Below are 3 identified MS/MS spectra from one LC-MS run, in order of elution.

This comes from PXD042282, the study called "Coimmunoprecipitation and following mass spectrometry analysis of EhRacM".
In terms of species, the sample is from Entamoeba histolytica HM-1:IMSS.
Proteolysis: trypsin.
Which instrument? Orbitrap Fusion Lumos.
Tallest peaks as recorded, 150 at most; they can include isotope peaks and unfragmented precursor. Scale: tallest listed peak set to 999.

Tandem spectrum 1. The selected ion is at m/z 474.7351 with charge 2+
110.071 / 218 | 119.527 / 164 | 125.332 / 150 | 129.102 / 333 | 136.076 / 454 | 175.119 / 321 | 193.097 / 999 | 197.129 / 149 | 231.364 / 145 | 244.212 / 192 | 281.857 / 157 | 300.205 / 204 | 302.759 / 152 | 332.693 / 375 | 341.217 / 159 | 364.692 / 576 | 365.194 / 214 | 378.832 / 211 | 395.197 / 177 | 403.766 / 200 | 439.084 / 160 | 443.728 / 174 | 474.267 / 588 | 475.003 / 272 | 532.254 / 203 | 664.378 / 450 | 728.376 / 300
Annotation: y3 at 395.197, y4 at 532.254, y6 at 728.376, y6++ at 364.692, y1-H2O at 129.102, y6-CH4SO at 664.378, y6-CH4SO++ at 332.693, a2 at 193.097, int. PV at 197.129, H immonium at 110.071, Y immonium at 136.076, y6++ iso1 at 365.194
First choice: GYPVHTM[Oxidation]K [fairly high]

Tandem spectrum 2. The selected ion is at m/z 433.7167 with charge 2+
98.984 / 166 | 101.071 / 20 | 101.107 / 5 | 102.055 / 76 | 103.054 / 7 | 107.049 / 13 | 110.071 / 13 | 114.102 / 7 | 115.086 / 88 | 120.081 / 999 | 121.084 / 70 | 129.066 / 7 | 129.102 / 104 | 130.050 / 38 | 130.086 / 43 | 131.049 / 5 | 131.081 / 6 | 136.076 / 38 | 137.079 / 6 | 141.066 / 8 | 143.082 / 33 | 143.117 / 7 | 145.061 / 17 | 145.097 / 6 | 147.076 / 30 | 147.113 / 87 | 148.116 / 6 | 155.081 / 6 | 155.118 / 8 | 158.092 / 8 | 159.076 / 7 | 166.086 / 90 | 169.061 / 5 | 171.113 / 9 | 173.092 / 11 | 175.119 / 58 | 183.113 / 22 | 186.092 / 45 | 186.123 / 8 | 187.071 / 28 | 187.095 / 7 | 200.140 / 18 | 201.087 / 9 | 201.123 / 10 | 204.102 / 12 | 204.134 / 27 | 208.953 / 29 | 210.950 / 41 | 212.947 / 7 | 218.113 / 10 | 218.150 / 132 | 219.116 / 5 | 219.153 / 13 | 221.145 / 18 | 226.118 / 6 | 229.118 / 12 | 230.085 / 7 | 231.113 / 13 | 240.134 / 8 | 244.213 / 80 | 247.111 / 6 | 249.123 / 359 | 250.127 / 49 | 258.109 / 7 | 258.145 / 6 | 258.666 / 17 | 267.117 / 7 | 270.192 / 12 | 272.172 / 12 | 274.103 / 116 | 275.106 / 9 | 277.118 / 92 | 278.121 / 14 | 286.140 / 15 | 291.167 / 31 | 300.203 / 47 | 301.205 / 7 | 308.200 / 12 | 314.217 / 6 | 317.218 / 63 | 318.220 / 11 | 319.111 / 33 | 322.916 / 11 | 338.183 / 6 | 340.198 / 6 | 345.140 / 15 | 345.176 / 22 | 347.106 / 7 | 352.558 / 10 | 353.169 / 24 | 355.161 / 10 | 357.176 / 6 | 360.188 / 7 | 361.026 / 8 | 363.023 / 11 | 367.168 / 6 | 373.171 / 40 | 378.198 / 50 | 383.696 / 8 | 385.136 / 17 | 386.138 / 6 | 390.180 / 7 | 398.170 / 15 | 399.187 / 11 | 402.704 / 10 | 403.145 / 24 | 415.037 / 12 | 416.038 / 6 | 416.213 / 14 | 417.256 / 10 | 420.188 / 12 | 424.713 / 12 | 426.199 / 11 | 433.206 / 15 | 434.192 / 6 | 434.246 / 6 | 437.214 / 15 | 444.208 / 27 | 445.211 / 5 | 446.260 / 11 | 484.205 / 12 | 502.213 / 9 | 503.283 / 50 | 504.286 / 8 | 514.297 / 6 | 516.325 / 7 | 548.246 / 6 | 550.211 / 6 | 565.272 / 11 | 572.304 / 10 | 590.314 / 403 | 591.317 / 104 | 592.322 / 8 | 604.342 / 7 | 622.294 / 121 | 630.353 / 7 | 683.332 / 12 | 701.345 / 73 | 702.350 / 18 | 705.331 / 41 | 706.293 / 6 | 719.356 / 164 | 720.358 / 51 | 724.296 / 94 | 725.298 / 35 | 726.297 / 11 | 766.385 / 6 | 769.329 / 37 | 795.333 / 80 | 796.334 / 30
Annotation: y1 at 147.113, y2 at 218.150, y3 at 317.218, y4 at 446.260, y5 at 503.283, y6 at 590.314, y7 at 719.356, b2 at 277.118, b5 at 550.211, y1-H2O at 129.102, y1-NH3 at 130.086, y2-H2O at 200.140, y2-NH3 at 201.123, y6-H2O at 572.304, y7-H2O at 701.345, a2 at 249.123, parent-H2O++ at 424.713, int. VA-CO at 143.117, int. SG at 145.061, int. GE-CO at 159.076, int. GE-H2O at 169.061, int. VA at 171.113, int. GE at 187.071, int. EV at 229.118, int. ESG at 274.103, int. GEV at 286.140, int. GEVA at 357.176, int. SGEV at 373.171, int. ESGE at 403.145, K immonium at 101.107, E immonium at 102.055, F immonium at 120.081, F immonium iso1 at 121.084, y1 iso1 at 148.116, y2 iso1 at 219.153, a2 iso1 at 250.127, int. ESG iso1 at 275.106, b2 iso1 at 278.121, y3 iso1 at 318.220, y5 iso1 at 504.286, y6 iso1 at 591.317, y6 iso2 at 592.322, y7-H2O iso1 at 702.350, y7 iso1 at 720.358
First choice: FESGEVAK [high]
Likely co-fragmented peptide: VM[Oxidation]GQFDR (2+, m/z 434.70): y1 at 175.119, b2 at 247.111, y3 at 437.214, y4 at 565.272, y5 at 622.294, y6 at 769.329

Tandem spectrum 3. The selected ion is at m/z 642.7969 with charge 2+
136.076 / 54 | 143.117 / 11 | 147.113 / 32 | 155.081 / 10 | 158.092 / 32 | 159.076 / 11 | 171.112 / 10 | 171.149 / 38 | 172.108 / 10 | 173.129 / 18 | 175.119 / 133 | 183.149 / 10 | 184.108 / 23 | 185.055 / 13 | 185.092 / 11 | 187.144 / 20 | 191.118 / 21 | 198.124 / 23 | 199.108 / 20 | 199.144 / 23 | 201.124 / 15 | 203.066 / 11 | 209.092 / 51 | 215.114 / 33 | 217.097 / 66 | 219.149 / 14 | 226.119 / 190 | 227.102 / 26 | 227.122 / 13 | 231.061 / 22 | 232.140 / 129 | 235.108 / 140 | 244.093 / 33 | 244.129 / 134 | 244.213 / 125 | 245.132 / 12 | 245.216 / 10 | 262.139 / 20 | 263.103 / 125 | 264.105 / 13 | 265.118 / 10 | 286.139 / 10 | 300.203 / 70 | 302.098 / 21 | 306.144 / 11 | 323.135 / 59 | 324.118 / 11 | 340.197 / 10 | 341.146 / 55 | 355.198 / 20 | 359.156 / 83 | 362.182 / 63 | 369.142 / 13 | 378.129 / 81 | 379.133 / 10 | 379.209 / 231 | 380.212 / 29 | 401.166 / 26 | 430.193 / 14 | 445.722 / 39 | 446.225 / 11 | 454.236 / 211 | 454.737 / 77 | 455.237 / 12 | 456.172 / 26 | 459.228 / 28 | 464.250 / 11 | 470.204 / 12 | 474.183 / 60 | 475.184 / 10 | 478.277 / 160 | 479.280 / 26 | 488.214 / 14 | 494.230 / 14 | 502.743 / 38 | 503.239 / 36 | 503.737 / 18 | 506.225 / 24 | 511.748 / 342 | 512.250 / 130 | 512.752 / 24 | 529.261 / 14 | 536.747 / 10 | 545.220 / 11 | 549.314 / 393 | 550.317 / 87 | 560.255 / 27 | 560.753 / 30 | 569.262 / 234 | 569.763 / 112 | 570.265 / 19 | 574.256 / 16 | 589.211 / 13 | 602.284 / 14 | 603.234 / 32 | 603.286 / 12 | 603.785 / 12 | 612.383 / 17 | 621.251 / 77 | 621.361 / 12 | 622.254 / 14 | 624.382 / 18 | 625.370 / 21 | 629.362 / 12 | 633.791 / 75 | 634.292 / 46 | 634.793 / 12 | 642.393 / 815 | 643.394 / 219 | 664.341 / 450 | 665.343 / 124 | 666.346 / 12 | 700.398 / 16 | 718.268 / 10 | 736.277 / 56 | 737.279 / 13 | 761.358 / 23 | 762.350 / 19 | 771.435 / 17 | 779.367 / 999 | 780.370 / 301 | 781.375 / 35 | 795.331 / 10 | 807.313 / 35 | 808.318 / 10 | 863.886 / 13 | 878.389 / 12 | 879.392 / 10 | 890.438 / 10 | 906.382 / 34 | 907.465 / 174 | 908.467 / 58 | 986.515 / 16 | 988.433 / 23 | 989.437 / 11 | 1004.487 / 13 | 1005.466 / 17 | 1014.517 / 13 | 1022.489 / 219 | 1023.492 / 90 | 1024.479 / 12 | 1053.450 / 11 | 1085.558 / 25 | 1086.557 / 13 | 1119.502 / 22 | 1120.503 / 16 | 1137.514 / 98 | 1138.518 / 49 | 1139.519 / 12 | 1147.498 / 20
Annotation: y1 at 175.119, y2 at 232.140, y3 at 379.209, y4 at 478.277, y5 at 549.314, y6 at 664.341, y7 at 779.367, y8 at 907.465, y8++ at 454.236, y9 at 1022.489, y9++ at 511.748, y10 at 1137.514, y10++ at 569.262, b2 at 263.103, b3 at 378.129, b4 at 506.225, b5 at 621.251, b6 at 736.277, b7 at 807.313, b8 at 906.382, b9 at 1053.450, y1-NH3 at 158.092, y2-NH3 at 215.114, y3-NH3 at 362.182, y7-H2O at 761.358, y8-NH3 at 890.438, y8-NH3++ at 445.722, y9-H2O at 1004.487, y9-NH3 at 1005.466, y9-H2O++ at 502.743, y9-NH3++ at 503.239, y10-H2O at 1119.502, y10-H2O++ at 560.255, y10-NH3++ at 560.753, b4-H2O at 488.214, b6-H2O at 718.268, a2 at 235.108, a8 at 878.389, parent-H2O++ at 633.791, int. AV-CO at 143.117, int. AV at 171.112, int. DD-CO at 203.066, int. DD at 231.061, int. DK at 244.129, int. DAV at 286.139, int. DDA at 302.098, int. DDK at 359.156, int. DDAV at 401.166, int. KDDA at 430.193, int. DDKD at 474.183, int. DK iso1 at 245.132, b2 iso1 at 264.105, b3 iso1 at 379.133, y3 iso1 at 380.212, y8-NH3++ iso1 at 446.225, y8++ iso1 at 454.737, y8++ iso2 at 455.237, int. DDKD iso1 at 475.184, y4 iso1 at 479.280, y9-NH3++ iso1 at 503.737, y9++ iso1 at 512.250, y9++ iso2 at 512.752, y5 iso1 at 550.317, y10++ iso1 at 569.763, y10++ iso2 at 570.265, b5 iso1 at 622.254, parent-H2O++ iso1 at 634.292, parent-H2O++ iso2 at 634.793, y6 iso1 at 665.343, y6 iso2 at 666.346, b6 iso1 at 737.279, y7 iso1 at 780.370, y7 iso2 at 781.375, b7 iso1 at 808.318, a8 iso1 at 879.392, y8 iso1 at 908.467, y9 iso1 at 1023.492, y10-H2O iso1 at 1120.503, y10 iso1 at 1138.518, y10 iso2 at 1139.519
First choice: FDDKDDAVFGR [high]